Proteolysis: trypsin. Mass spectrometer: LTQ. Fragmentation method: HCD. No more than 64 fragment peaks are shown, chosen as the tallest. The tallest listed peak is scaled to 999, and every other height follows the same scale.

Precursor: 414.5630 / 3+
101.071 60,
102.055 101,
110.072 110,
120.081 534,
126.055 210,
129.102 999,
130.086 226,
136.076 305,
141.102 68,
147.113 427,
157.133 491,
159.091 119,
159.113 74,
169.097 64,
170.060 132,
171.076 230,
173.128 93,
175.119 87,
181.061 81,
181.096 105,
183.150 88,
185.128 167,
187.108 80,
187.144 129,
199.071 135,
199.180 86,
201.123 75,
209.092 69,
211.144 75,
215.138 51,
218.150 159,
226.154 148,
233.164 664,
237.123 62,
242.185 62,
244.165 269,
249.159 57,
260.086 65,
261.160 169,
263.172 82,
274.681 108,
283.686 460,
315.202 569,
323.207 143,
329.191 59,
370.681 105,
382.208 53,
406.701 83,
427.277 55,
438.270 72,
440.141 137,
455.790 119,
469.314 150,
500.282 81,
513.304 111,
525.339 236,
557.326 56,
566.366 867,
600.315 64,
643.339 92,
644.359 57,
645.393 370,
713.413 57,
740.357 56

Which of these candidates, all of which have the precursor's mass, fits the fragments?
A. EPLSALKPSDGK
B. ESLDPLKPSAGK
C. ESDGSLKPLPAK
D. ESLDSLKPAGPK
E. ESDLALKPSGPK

C, which is ESDGSLKPLPAK. Matched b and y ions: 1 for A, 2 for B, 8 for C, 3 for D and 4 for E.

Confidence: 99%
Peak annotations: 147.113 -> y1, 218.150 -> y2, 315.202 -> y3, 525.339 -> y5, 263.172 -> y5(2+), 427.277 -> y8(2+), 455.790 -> y9(2+), 513.304 -> y10(2+), 129.102 -> y1-H2O, 130.086 -> y1-NH3, 201.123 -> y2-NH3, 199.071 -> b2-H2O, 102.055 -> a1, 260.086 -> int(SDG)